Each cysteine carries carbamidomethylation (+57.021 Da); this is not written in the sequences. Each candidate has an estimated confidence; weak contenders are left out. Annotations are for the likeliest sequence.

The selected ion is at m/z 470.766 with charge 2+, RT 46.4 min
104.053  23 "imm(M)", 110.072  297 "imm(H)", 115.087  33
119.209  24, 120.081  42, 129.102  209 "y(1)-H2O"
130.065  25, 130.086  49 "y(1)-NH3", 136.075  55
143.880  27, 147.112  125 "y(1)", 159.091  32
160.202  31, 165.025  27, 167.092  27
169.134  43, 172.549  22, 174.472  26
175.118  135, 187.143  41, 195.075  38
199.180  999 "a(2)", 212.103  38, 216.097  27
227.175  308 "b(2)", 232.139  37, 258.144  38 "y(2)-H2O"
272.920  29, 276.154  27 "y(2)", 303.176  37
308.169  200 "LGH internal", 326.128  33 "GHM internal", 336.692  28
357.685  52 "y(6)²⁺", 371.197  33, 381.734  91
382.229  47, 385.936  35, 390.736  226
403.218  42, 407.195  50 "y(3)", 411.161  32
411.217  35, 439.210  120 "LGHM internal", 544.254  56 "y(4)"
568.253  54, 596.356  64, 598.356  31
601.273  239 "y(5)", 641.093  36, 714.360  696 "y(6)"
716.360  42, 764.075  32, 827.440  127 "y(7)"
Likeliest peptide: LILGHMEK (confidence 99%)
Formula: C42H73N11O11S; Calculated monoisotopic mass: 939.5212 Da; Source protein: Histone acetyltransferase KAT6B (Kat6b, Q8BRB7); Position in protein: 781-788; Organism: Mus musculus; Neutral mass: 939.517 Da; Stretches of unproven order: none

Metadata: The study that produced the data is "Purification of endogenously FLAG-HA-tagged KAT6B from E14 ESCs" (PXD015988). Organism: Mus musculus. Conditions of this sample: strain: E14 embryonic stem cells; material: nuclear extract; genotype: endogenous N-terminal FLAG-HA-tagged Kat6b; treatment: FLAG affinity purification, bait KAT6B; extract: anti-FLAG pull-down eluate, in-gel trypsin digest. Protein cleavage by trypsin. Precursors were fragmented using HCD; instrument: Orbitrap Fusion Lumos.